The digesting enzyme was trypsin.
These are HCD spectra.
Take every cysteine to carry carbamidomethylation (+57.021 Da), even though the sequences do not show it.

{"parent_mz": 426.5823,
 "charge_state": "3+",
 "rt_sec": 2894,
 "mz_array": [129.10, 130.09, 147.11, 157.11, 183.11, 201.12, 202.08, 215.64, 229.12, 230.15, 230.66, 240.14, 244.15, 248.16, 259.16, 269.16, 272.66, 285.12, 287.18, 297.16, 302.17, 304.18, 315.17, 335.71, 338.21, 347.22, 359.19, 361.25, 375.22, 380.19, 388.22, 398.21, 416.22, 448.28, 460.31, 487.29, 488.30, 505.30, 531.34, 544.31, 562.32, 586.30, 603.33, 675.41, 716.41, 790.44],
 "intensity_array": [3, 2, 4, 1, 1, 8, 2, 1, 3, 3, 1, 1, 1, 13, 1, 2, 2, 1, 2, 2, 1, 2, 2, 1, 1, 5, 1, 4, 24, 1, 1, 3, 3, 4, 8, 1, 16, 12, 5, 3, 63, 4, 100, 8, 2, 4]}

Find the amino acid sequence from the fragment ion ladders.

The precursor sits at m/z 426.5823 with charge 3+, so the neutral mass is 1276.725 Da.

y series, reading in from the C-terminus, initial value water plus a proton (19.018):
y1 147.11: +128.09 = K
y2 248.16: +101.05 = T
y3 361.25: +113.09 = L/I
y4 448.28: +87.03 = S
y5 505.30: +57.02 = G
y6 562.32: +57.02 = G
y7 675.41: +113.09 = L/I
y8 790.44: +115.03 = D
What is left from the last y ion to MH+: 487.29 = unidentified residues

Reading from the N-terminal end, the b series starts at a proton (1.007):
b2 304.18: +303.17 = possibly F + R
b3 375.22: +71.04 = A
b4 488.30: +113.08 = L/I
b5 603.33: +115.03 = D
b6 716.41: +113.08 = L/I

These singly charged ions give only part of the sequence: [303.17 Da]ALDLGGSLTK. L is written for L/I.

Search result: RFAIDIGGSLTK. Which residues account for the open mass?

Gap 303.17 -> RF (303.170)
Peptide mass: 1276.714 Da (calculated).

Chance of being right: 99%
Peak assignments:
b5: 603.33
y6: 562.32
b3: 375.22
b4: 488.30
y2: 248.16
y5: 505.30
a4: 460.31
internal SL: 201.12
y7: 675.41
a3: 347.22
b5-NH3: 586.30
y8: 790.44
y1: 147.11
y4: 448.28
y3: 361.25
y6-H2O: 544.31
y2-H2O: 230.15
internal ID: 229.12
y1-H2O: 129.10
internal GGS: 202.08
b2: 304.18
b6: 716.41
y6-H2O++: 272.66
y1-NH3: 130.09
internal IGGS: 315.17
internal SL-H2O: 183.11
b5++: 302.17
y5-H2O++: 244.15
y4-H2O++: 215.64
y5-H2O: 487.29
y7++: 338.21
internal GSLT: 359.19